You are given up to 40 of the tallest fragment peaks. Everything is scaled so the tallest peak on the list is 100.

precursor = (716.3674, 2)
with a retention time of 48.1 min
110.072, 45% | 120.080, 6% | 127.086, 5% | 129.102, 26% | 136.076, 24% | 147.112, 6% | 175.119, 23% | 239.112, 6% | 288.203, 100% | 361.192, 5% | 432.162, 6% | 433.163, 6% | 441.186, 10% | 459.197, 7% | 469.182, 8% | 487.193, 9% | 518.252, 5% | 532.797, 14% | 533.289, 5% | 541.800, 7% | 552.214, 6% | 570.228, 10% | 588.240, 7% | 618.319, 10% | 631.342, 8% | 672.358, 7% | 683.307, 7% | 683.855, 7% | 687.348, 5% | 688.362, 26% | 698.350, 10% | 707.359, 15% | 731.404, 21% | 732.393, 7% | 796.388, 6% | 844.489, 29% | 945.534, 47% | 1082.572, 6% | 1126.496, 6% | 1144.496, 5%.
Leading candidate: EGYHTLLNTDIR (confident, 99%)
Modified residues: none | Molecular formula: C62H98N18O21 | Monoisotopic mass: 1430.7154 Da | Error: +3.4 ppm | Explained intensity: 68% | Cleavages seen: 7 of 11 | Protein match: Xylose isomerase (DPMN_174954, A0A9D4E4B6) | Protein positions: 217-228 | Order not fixed by the main ion series: E1-Y3, N8-D10
Peaks accounted for:
288.203  y2
945.534  y8
110.072  immonium H
844.489  y7
136.076  immonium Y
175.119  y1
731.404  y6
707.359  parent-18^2+
532.797  y9-18^2+
570.228  b5-18
618.319  y5
487.193  b4
469.182  b4-18
588.240  b5
541.800  y9^2+
459.197  a4
239.112  internal HT
533.289  y9-17^2+

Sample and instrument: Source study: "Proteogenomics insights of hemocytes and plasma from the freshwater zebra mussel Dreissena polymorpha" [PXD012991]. The origin of the sample is Dreissena polymorpha. Digestion enzyme: trypsin. The instrument in this experiment was Q Exactive.